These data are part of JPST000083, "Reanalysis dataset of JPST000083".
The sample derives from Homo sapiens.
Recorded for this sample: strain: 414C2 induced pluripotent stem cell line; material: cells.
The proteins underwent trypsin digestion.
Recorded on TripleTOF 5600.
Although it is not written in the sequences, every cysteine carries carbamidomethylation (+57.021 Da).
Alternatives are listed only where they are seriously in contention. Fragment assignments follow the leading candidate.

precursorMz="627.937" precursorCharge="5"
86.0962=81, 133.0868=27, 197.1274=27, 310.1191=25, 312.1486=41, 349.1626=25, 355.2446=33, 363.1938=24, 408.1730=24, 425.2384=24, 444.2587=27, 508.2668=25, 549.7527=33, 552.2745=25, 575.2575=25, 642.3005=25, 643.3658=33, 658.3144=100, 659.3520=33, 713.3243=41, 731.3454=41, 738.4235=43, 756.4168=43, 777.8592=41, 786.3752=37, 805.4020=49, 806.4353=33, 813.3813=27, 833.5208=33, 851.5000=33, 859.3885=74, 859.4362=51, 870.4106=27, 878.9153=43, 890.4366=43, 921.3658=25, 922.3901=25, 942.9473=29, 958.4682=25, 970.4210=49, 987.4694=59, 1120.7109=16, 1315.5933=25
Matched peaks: L/I immonium (86.0962) | b2-H2O (197.1274) | b4-H2O (425.2384) | y11-NH3++ (549.7527) | y13++ (658.3144) | y7-H2O (713.3243) | y7 (731.3454) | b7-H2O (738.4235) | y15-NH3++ (777.8592) | y15++ (786.3752) | y9 (859.3885) | y17-NH3++ (870.4106) | y17++ (878.9153) | y18++ (942.9473) | y10-NH3 (970.4210) | y10 (987.4694) | b11-H2O (1120.7109)
Likeliest peptide: LTLDLTVLLGVLQGQQQSLQQGAHSTGSSR
Probability: 60%
Other candidates: nothing close